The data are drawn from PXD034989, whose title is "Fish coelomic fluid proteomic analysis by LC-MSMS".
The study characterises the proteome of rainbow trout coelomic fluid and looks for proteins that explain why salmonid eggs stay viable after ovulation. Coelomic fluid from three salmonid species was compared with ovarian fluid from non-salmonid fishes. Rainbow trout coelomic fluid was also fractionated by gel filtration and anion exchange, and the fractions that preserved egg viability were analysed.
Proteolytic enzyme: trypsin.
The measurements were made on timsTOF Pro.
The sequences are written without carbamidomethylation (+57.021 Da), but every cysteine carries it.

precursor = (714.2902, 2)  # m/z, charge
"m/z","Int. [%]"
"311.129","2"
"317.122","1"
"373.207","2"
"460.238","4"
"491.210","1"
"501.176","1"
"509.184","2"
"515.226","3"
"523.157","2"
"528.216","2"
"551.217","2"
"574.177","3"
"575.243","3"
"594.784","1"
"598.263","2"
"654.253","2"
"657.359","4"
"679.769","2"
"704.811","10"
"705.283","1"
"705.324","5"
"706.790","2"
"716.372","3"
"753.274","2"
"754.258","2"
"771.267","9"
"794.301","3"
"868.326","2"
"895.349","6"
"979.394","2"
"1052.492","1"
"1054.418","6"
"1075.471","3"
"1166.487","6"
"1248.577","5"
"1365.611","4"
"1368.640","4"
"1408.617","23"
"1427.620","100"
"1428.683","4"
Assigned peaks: 551.217 [y(4)]; 794.301 [y(6) +NE]; 895.349 [y(7) +T]; 1166.487 [y(10) +TGL]; 575.243 [y(10)-NH3++]; 515.226 [b(5)-H2O]; 705.283 [precursor-H2O++]
Candidates: {"TCTGLTNEDCEK": 0.90}
Precursor mass error: -3.2 ppm
Share of listed intensity explained: 10%
Bond coverage: 4 of 11
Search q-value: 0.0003
Measured neutral mass: 1426.566 Da